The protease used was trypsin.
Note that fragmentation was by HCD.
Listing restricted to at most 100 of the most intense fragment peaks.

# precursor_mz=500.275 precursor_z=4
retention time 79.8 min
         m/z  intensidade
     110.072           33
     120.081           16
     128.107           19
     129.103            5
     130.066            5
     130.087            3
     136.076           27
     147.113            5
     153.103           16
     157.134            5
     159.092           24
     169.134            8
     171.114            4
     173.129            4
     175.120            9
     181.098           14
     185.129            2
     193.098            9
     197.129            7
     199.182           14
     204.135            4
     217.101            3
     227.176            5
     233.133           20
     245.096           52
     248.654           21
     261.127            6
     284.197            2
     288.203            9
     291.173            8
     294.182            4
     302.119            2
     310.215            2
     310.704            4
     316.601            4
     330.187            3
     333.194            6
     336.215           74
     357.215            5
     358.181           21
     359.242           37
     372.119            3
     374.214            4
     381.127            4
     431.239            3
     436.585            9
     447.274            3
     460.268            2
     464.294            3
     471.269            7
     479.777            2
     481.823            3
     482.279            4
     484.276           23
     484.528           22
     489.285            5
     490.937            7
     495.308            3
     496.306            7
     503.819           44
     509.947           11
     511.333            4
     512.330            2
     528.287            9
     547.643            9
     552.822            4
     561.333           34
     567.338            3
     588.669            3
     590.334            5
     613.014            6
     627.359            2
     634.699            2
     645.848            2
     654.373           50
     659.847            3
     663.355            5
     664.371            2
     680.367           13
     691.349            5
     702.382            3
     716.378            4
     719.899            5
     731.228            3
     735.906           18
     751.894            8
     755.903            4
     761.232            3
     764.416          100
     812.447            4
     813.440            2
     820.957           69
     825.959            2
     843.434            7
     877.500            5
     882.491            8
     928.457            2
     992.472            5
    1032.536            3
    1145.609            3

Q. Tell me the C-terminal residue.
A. R, arginine.

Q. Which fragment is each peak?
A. 175.120 y1 +R, 288.203 y2 +I, 359.242 y3 +A, 496.306 y4 +H, 248.654 y4²⁺, 567.338 y5 +A, 447.274 y8²⁺ +RGL, 503.819 y9²⁺ +I, 336.215 y9³⁺, 561.333 y10²⁺ +D, 654.373 y11²⁺ +W, 436.585 y11³⁺, 735.906 y12²⁺ +Y, 490.937 y12³⁺, 764.416 y13²⁺ +G, 509.947 y13³⁺, 820.957 y14²⁺ +L, 547.643 y14³⁺, 877.500 y15²⁺ +I, 245.096 b2 +PM(ox), 358.181 b3 +I, 471.269 b4 +L, 528.287 b5 +G, 691.349 b6 +Y, 716.378 b12²⁺, 751.894 b13²⁺ +A, 495.308 y9-NH3²⁺, 552.822 y10-NH3²⁺, 755.903 y13-NH3²⁺, 812.447 y14-NH3²⁺, 181.098 b2-CH4SO, 294.182 b3-CH4SO, 928.457 b8-CH4SO, 217.101 a2, 330.187 a3, 663.355 a6, 484.276 precursor-CH4SO⁴⁺, 157.134 internal-LA-CO, 171.114 internal-LG, 185.129 internal-LA, 199.182 internal-IL-CO, 227.176 internal-IL, 233.133 internal-M(ox)I-CO, 261.127 internal-M(ox)I, 284.197 internal-ILG, 374.214 internal-M(ox)IL, 110.072 Imm-H, 136.076 Imm-Y, 159.092 Imm-W, 484.528 precursor-CH4SO⁴⁺+i

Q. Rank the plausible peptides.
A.
#1 PM(ox)ILGYWDIRGLAHAIR - 99%

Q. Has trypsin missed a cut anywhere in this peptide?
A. 1; cleavage was missed after R10.

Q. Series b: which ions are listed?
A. b2, b3, b4, b5, b6, b12 and b13.

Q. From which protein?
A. Glutathione S-transferase Mu 1 (GSTM1, P09488), residues 2 to 18.

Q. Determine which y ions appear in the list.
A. y1, y2, y3, y4, y5, y8, y9, y10, y11, y12, y13, y14 and y15.